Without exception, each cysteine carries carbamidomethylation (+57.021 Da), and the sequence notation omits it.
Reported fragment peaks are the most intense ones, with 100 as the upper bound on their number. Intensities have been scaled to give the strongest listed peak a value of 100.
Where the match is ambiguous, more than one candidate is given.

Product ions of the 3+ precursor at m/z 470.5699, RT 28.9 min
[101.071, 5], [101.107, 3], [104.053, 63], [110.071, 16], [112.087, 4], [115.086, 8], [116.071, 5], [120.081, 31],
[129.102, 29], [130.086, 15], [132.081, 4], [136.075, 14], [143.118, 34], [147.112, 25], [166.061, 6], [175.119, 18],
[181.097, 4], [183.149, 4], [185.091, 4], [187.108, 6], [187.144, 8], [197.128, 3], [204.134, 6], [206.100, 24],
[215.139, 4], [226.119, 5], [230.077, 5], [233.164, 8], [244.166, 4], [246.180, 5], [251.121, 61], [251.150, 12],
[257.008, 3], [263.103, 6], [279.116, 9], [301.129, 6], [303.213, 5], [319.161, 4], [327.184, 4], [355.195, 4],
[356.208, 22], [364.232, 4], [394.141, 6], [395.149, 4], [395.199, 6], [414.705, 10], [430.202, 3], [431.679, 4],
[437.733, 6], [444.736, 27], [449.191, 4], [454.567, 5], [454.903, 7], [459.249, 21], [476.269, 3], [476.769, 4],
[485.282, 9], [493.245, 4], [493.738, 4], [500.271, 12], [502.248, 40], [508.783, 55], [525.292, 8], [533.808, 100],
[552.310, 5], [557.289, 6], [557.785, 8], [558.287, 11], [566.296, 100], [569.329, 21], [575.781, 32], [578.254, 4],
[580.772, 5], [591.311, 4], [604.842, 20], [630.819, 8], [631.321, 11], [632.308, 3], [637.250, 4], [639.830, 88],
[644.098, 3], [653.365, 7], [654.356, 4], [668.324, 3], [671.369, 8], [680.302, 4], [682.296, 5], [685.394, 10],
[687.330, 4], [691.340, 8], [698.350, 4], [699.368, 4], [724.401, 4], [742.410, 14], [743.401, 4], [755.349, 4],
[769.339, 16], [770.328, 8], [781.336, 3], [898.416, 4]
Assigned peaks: 147.11 is y1, 303.21 is y2, 459.25 is y8++, 508.78 is y9++, 566.30 is y10++, 639.83 is y11++, 279.12 is b2, 394.14 is b3, 129.10 is y1-H2O, 130.09 is y1-NH3, 500.27 is y9-NH3++, 557.29 is y10-H2O++, 557.79 is y10-NH3++, 630.82 is y11-H2O++, 631.32 is y11-NH3++, 251.12 is a2, 263.10 is internal FD, 101.07 is immonium Q, 101.11 is immonium K, 104.05 is immonium M, 112.09 is immonium R-NH3, 120.08 is immonium F
Assignment: MFDVGGQRSERK (99%)
Molecular formula: C58H96N20O19S | Precursor error: -0.2 ppm | Matched intensity: 44% | Bonds covered: 6 of 11 | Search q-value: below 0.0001 | Measured neutral mass: 1408.688 Da

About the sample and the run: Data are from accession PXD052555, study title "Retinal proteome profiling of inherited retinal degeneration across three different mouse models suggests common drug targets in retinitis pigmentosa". The sample was obtained from Mus musculus. The digest was prepared with trypsin. Instrument: Q Exactive, HCD.